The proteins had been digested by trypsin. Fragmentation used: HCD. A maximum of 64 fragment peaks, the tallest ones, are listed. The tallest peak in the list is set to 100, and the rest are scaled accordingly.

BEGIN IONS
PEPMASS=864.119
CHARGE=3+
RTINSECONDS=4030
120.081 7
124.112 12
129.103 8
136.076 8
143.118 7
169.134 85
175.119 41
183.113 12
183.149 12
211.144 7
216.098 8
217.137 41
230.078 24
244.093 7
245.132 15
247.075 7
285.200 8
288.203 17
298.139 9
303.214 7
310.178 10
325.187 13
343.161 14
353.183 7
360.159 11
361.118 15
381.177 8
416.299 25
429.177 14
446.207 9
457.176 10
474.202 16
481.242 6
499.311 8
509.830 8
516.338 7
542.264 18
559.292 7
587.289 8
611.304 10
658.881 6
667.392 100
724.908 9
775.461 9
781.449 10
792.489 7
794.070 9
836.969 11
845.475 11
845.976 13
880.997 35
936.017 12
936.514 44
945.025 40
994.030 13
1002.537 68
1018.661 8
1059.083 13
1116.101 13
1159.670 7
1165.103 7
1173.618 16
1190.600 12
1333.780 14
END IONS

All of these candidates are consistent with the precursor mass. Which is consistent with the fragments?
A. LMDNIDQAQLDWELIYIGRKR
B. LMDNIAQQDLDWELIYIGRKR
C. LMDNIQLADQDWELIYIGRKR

Final answer: A, LMDNIDQAQLDWELIYIGRKR.

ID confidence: very high, 99%
Explained peaks:
mz,ion
667.392,y10^2
1002.537,y16^2
936.514,y15-17^2
217.137,a2
175.119,y1
945.025,y15^2
880.997,y14^2
230.078,internal-DN
474.202,b4
1173.618,y19^2
361.118,internal-MDN
245.132,b2
343.161,internal-DNI
1333.780,y10
1059.083,y17^2
1116.101,y18^2
845.976,y13^2 iso1
994.030,y16-17^2
936.017,y15-18^2
836.969,y13-17^2
845.475,y13^2
360.159,b3
457.176,b4-17
781.449,y12^2
775.461,y6-17
446.207,a4
724.908,y11^2
509.830,y8^2
216.098,internal-DQ-28
587.289,b5
499.311,y4-17
1018.661,y8
136.076,imm. Y
247.075,internal-MD
559.292,a5
244.093,internal-DQ
516.338,y4
1165.103,y19-17^2
792.489,y6
303.214,y2
658.881,y10-17^2